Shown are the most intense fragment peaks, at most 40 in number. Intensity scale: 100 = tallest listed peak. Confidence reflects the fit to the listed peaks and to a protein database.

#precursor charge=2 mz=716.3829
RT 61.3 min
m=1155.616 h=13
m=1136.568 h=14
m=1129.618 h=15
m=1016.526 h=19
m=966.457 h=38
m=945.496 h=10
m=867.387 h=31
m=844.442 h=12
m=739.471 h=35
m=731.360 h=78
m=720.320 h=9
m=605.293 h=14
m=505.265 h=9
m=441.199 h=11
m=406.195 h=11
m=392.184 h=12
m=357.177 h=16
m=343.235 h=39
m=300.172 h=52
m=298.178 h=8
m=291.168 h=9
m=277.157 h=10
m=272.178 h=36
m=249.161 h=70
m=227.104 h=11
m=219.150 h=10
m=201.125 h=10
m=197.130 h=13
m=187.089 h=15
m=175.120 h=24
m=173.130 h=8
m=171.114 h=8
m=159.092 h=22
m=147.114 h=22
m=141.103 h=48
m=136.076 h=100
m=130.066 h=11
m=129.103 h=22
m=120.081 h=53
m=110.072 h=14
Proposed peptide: YIDWDPSIVPVK
Match confidence: very likely, 90%
PTMs: none
Elemental formula: C69H102N14O19
Intensity explained: 37%
Precursor neutral mass: 1430.751 Da
Interpreted peaks: 129.103 = y1-H2O+ | 136.076 = imm Y | 147.114 = y1+ | 159.092 = imm W | 249.161 = a2+ | 277.157 = b2+ | 298.178 = internal PSI | 343.235 = y3+ | 392.184 = b3+ | 739.471 = y7+ | 1155.616 = y10+

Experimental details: Digestion: trypsin. Fragmentation was done with HCD.